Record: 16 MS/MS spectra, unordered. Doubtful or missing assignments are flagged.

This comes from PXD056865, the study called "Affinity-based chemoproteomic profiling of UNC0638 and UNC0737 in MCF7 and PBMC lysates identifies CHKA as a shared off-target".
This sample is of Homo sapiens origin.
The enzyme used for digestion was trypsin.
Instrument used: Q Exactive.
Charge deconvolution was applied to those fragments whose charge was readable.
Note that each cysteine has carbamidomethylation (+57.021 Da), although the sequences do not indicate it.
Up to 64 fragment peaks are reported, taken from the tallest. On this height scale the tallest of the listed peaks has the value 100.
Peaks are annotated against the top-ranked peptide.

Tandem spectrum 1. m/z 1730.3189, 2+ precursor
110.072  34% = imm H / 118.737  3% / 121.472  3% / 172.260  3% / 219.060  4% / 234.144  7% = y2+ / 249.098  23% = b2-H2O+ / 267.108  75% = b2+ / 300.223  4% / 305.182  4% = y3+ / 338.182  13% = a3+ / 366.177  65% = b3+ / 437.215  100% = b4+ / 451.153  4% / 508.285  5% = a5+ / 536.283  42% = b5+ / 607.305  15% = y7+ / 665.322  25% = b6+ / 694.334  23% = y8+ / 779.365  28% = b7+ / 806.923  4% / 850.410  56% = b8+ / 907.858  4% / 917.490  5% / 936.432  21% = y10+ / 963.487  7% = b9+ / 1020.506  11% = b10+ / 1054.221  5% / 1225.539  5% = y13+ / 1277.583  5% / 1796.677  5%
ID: [+42.0106]-SHVAVENALGLDQQFAGLDLNSSDNQSGGSTASK - 90%
Calculated monoisotopic mass: 3458.6186 Da
Error: +1.3 ppm
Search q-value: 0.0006
Protein: ATP-dependent RNA helicase DDX3X (DDX3X, O00571)

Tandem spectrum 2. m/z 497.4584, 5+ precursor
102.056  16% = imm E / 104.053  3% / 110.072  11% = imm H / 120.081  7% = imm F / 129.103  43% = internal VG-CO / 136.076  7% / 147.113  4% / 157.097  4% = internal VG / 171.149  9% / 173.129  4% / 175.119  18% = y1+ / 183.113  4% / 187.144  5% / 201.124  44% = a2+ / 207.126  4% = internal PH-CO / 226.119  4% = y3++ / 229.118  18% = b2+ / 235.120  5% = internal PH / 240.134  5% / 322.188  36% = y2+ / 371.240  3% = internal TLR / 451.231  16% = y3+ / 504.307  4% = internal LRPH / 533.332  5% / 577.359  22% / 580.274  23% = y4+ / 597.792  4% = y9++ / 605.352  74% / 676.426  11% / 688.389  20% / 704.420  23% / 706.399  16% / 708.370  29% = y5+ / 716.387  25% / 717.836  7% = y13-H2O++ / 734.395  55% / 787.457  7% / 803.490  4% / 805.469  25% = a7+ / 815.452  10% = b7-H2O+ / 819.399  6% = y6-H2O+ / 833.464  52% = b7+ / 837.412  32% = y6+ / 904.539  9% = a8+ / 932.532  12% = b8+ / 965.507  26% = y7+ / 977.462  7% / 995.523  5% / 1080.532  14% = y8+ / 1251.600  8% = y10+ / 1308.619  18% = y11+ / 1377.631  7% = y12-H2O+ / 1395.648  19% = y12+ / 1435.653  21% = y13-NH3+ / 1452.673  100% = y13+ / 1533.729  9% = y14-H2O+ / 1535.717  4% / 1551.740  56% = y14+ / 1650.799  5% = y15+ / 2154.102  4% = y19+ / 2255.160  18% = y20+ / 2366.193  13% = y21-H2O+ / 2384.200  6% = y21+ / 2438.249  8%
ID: VETLRPHVVGSGGNDKEKEEFR - 99%
Calculated monoisotopic mass: 2482.2564 Da
Error: -0.3 ppm
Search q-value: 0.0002
Protein: Serine/threonine-protein kinase MARK2 (MARK2, Q7KZI7)

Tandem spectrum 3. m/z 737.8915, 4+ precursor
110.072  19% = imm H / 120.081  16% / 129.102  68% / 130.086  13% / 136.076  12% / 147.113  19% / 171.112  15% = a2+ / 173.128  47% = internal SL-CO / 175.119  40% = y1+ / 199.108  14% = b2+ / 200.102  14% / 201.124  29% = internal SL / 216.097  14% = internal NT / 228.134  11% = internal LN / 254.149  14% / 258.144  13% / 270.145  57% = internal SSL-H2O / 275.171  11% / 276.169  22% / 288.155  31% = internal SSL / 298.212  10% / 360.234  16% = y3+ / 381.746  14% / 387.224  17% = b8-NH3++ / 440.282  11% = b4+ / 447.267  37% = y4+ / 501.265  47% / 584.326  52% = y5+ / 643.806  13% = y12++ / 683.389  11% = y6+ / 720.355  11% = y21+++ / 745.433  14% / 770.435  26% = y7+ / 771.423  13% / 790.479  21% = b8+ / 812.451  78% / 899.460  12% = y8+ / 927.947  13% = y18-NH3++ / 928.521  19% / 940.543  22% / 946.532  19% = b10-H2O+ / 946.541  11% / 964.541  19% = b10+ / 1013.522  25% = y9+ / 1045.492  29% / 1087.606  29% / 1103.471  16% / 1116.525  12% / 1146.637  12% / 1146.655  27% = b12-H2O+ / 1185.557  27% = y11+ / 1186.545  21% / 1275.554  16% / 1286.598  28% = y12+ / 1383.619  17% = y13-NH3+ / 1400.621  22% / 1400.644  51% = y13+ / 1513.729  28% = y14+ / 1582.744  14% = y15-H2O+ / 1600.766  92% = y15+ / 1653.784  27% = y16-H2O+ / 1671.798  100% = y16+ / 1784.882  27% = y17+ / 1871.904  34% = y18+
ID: TPIKGPPVSSLSLASLNTGDNESVHSGKR - 99%
Calculated monoisotopic mass: 2947.5363 Da
Error: +0.2 ppm
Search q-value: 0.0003
Protein: Calmodulin-regulated spectrin-associated protein 2 (CAMSAP2, Q08AD1)

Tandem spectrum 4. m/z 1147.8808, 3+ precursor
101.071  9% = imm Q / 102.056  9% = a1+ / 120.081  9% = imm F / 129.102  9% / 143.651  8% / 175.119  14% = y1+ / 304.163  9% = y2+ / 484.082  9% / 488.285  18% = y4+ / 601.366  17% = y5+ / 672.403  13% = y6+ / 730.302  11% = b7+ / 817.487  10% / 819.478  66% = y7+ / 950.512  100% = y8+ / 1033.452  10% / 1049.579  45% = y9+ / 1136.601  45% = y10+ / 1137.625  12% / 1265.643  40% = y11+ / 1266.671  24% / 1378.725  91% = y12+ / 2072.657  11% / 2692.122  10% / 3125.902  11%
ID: EGSEQAQKENEFQGAEAMVLESVMFAILAER - 90%
Calculated monoisotopic mass: 3440.6228 Da
Error: -0.7 ppm
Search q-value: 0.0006
Protein: Choline kinase alpha (CHKA, P35790)

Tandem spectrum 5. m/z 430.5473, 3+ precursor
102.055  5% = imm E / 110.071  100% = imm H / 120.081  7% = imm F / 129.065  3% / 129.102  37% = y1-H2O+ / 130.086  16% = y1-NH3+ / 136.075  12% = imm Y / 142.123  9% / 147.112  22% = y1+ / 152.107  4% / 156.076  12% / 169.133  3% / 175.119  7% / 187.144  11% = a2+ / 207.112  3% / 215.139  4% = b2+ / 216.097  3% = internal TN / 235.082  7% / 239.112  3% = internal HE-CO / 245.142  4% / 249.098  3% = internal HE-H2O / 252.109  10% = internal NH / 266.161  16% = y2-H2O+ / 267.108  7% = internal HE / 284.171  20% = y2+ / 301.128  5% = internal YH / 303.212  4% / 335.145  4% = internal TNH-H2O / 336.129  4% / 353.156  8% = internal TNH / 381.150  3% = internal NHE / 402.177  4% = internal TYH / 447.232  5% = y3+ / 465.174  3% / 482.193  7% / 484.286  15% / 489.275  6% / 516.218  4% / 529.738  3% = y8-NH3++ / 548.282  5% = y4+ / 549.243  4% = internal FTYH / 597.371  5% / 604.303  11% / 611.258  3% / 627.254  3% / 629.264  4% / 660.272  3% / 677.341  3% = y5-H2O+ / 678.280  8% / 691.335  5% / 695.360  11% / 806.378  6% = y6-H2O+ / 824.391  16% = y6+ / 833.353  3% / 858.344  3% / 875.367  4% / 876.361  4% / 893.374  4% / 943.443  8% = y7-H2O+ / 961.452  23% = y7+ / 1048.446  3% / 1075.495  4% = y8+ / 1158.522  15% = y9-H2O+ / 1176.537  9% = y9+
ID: LTNHEFTYHK - 99%
Calculated monoisotopic mass: 1288.6200 Da
Error: +0.0 ppm
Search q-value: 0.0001
Protein: Ras GTPase-activating protein 3 (RASA3, Q14644)

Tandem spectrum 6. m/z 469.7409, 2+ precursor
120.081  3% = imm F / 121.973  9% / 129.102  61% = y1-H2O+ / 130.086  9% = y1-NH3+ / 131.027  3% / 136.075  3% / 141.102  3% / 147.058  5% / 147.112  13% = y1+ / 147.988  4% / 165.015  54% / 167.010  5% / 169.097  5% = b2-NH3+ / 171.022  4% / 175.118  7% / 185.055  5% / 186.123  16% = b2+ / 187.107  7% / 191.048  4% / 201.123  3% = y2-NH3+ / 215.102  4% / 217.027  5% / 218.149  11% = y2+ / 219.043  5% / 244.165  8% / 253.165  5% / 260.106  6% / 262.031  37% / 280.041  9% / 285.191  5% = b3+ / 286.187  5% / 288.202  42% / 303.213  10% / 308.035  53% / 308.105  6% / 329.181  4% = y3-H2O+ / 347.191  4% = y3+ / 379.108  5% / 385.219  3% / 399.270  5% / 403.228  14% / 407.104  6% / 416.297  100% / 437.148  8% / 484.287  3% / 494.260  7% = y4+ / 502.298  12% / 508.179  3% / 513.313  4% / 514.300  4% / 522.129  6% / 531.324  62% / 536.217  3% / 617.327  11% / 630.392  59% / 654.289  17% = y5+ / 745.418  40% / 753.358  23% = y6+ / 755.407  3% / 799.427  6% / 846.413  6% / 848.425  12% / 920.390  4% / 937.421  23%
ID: GKVCFEAK - 90%
Calculated monoisotopic mass: 937.4691 Da
Error: -2.0 ppm
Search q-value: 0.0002
Protein: Heterogeneous nuclear ribonucleoprotein U-like protein 2 (HNRNPUL2, Q1KMD3)

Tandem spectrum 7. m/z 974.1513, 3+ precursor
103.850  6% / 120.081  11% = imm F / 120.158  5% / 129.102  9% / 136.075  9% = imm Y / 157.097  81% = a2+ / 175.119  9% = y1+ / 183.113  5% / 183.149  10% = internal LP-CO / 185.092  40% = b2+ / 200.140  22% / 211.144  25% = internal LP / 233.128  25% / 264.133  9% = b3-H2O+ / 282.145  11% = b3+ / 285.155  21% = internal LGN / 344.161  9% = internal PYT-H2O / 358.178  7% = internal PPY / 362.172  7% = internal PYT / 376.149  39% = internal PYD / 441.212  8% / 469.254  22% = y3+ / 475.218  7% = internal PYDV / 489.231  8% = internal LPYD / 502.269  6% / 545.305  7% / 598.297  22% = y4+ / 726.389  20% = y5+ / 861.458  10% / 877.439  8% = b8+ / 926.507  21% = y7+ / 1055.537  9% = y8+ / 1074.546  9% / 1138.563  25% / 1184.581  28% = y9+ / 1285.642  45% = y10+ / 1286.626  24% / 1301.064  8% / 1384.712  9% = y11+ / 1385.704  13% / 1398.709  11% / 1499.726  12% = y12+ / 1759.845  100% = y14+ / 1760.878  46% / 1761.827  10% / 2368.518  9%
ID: SPPYTAFLGNLPYDVTEESIKEFFR - 99%
Calculated monoisotopic mass: 2919.4331 Da
Error: -0.3 ppm
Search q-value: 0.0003
Protein: Eukaryotic translation initiation factor 4B (EIF4B, P23588)

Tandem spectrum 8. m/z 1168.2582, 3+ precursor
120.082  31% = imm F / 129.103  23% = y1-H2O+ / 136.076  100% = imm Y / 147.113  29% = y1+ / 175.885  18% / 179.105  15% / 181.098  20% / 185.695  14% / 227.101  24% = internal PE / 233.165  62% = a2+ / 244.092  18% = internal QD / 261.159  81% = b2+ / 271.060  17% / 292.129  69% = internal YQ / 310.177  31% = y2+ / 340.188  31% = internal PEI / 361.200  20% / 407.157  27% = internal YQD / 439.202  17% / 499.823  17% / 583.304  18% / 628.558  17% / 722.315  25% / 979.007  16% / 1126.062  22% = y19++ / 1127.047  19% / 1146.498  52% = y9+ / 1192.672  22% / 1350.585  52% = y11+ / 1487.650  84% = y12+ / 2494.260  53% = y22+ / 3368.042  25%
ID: IFYQDSVGVVGSPEIVVLLHGFPTSSYDWYK - 90%
Calculated monoisotopic mass: 3501.7497 Da
Error: +0.9 ppm
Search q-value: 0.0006
Protein: Mesoderm-specific transcript homolog protein (MEST, Q5EB52)

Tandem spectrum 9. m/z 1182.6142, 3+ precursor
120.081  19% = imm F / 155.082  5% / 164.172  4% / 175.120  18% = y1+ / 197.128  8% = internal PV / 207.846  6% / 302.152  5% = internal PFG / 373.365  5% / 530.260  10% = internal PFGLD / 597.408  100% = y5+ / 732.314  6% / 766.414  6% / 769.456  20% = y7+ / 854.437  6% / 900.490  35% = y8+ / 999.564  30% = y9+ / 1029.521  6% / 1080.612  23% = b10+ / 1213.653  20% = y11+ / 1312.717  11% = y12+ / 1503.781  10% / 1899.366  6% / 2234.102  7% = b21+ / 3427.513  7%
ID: QLSRPLSQAVSFSTPFGLDSDVDVVMGDPVLLR - 90%
Calculated monoisotopic mass: 3544.8236 Da
Error: -0.8 ppm
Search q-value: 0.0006
Protein: Calmodulin-regulated spectrin-associated protein 3 (CAMSAP3, Q9P1Y5)

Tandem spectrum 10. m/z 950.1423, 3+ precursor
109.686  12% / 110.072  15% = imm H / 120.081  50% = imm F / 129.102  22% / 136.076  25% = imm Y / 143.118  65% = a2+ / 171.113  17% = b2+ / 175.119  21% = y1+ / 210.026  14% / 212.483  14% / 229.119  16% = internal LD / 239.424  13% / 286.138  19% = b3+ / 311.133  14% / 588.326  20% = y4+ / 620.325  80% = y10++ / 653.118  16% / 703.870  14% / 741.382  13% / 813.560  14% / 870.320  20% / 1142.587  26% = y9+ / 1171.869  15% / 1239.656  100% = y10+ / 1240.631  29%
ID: GLDSTGVELVVNYDFPPTLQDYIHR - 90%
Calculated monoisotopic mass: 2847.4079 Da
Error: -1.0 ppm
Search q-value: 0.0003
Protein: Probable ATP-dependent RNA helicase DDX28 (DDX28, Q9NUL7)

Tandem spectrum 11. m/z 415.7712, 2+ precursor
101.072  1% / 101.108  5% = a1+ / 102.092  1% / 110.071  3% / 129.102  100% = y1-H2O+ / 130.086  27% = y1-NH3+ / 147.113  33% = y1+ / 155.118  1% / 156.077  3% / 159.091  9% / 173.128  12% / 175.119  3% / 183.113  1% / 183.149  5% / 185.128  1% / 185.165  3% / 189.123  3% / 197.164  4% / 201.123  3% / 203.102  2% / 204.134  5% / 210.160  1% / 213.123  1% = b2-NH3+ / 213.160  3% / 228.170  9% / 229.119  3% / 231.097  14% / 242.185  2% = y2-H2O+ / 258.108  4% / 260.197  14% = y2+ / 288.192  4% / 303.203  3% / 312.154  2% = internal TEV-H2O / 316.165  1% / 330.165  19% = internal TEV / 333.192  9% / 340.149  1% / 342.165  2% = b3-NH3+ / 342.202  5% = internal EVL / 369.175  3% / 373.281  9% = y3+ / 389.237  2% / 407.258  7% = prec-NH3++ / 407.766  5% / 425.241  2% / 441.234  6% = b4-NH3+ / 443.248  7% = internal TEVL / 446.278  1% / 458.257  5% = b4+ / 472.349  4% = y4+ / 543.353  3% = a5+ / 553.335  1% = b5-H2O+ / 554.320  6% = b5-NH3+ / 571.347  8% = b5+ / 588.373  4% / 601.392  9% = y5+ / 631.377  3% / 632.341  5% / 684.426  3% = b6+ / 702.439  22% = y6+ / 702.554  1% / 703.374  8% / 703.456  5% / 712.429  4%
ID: KTEVLLK - 99%
Calculated monoisotopic mass: 829.5273 Da
Error: +0.7 ppm
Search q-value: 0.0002
Protein: Tyrosine-protein kinase JAK3 (JAK3, P52333)

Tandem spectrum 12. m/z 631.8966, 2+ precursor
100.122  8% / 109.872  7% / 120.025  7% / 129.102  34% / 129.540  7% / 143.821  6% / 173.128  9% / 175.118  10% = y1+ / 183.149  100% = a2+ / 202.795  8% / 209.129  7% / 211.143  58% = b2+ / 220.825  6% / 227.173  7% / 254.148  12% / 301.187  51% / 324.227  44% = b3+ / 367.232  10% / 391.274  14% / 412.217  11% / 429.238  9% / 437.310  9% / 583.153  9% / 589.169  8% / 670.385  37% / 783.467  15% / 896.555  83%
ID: PLLHRKPFVR - 90%
Calculated monoisotopic mass: 1261.7771 Da
Error: +1.2 ppm
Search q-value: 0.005
Protein: Bromodomain adjacent to zinc finger domain protein 1A (BAZ1A, Q9NRL2)

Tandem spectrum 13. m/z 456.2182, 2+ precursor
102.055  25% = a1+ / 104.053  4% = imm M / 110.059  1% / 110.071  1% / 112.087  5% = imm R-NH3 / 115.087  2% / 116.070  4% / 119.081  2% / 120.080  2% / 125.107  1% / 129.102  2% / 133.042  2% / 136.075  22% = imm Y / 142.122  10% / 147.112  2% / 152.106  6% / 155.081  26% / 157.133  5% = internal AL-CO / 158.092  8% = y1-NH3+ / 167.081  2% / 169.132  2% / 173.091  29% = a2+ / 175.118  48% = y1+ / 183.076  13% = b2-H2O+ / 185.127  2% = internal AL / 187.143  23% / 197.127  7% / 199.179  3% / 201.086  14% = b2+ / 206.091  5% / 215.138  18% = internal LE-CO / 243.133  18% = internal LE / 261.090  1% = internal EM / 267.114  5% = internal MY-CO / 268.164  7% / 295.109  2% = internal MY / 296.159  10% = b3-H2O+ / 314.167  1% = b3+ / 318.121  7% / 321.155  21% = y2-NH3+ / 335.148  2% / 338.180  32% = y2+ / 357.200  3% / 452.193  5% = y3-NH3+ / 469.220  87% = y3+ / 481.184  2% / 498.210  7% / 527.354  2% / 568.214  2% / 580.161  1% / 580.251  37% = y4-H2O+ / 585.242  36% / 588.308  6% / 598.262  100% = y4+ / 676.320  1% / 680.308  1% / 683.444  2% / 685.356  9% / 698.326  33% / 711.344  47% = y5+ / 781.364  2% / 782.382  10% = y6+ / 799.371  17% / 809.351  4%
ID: EALEMYR - 99%
Calculated monoisotopic mass: 910.4219 Da
Error: -0.0 ppm
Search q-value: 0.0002
Protein: Diacylglycerol kinase zeta (DGKZ, Q13574)

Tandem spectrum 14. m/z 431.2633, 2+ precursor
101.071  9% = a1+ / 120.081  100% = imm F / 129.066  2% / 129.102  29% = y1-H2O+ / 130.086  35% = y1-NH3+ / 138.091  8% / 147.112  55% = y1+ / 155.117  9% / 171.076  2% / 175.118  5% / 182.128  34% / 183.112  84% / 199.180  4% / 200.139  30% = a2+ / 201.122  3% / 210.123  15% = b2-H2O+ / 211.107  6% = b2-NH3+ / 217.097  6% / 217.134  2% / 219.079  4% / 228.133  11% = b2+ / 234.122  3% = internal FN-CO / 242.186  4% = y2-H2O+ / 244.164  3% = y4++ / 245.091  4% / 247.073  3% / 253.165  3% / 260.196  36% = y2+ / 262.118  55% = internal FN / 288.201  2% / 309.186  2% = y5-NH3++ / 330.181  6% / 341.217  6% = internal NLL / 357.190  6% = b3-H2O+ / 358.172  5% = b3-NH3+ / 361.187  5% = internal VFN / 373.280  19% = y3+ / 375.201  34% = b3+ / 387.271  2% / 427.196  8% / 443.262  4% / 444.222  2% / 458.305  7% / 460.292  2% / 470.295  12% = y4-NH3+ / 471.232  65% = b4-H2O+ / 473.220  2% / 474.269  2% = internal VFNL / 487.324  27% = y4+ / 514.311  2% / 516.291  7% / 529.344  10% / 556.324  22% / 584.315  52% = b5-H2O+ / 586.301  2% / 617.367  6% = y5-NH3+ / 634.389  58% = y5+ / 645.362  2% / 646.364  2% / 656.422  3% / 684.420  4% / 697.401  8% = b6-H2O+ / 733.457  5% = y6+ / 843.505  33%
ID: QVFNLLK - 99%
Calculated monoisotopic mass: 860.5120 Da
Error: +0.1 ppm
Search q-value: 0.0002
Protein: Diacylglycerol kinase alpha (DGKA, P23743)

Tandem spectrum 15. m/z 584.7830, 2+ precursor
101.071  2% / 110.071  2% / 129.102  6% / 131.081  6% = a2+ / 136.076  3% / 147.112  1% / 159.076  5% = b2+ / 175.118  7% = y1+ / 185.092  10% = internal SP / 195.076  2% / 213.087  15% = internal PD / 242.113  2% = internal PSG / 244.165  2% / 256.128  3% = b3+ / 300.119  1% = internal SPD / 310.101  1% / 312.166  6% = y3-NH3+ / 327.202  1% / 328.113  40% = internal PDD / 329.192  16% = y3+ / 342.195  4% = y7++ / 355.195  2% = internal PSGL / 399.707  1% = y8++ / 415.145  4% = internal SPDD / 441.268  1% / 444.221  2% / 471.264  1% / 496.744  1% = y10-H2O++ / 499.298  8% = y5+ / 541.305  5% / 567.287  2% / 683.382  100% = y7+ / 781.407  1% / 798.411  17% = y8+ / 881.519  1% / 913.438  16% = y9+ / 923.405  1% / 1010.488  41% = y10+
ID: ASPDDPSGLPGR - 99%
Calculated monoisotopic mass: 1167.5520 Da
Error: -0.5 ppm
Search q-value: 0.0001
Protein: Protein mono-ADP-ribosyltransferase PARP10 (PARP10, Q53GL7)

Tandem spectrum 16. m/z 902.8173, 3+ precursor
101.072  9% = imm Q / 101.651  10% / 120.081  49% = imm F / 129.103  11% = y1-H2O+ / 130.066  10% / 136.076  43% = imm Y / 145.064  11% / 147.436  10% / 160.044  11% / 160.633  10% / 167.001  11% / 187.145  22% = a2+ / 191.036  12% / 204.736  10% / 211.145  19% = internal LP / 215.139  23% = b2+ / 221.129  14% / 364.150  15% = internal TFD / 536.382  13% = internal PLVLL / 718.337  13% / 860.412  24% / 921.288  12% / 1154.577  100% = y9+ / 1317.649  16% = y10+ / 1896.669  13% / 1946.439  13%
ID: ITFDYTLPLVLLYPYEQAQYKK - 60%